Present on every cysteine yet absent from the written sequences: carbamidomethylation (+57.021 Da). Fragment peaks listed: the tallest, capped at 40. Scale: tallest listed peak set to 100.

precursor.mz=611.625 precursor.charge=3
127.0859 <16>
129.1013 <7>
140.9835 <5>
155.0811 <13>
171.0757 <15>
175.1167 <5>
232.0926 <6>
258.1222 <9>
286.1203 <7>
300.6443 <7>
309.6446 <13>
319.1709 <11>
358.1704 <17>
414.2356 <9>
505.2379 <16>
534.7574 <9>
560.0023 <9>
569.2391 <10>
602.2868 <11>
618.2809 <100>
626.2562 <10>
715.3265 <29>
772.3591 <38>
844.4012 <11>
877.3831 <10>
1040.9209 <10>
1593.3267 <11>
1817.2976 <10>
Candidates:
1. GPP[+15.9949]GPM[+15.9949]GPPGLAGPP[+15.9949]GESGR | 0.30
2. GP[+15.9949]P[+15.9949]GPMGPPGLAGPP[+15.9949]GESGR | 0.15
3. GPP[+15.9949]GP[+15.9949]MGPPGLAGPP[+15.9949]GESGR | 0.15
4. GPP[+15.9949]GPMGPP[+15.9949]GLAGPP[+15.9949]GESGR | 0.05
5. something unlisted | 0.35
Peaks accounted for, assuming the first: y1+ 175.1167, y3+ 319.1709, y5+ 505.2379, y6+ 618.2809, y6++ 309.6446, y7+ 715.3265, y7++ 358.1704, y8+ 772.3591, b2+ 155.0811, b6+ 569.2391, b7+ 626.2562, b10+ 877.3831, a2+ 127.0859, int(P[+15.9949]G) 171.0757

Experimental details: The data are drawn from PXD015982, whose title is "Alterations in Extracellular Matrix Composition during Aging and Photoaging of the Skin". The sample was obtained from Homo sapiens. Experimental condition: material: skin, forearm (sun-exposed); extract: insoluble ECM fraction (CNBr digest). Enzyme: trypsin. Run on LTQ Orbitrap Velos, fragmented with HCD.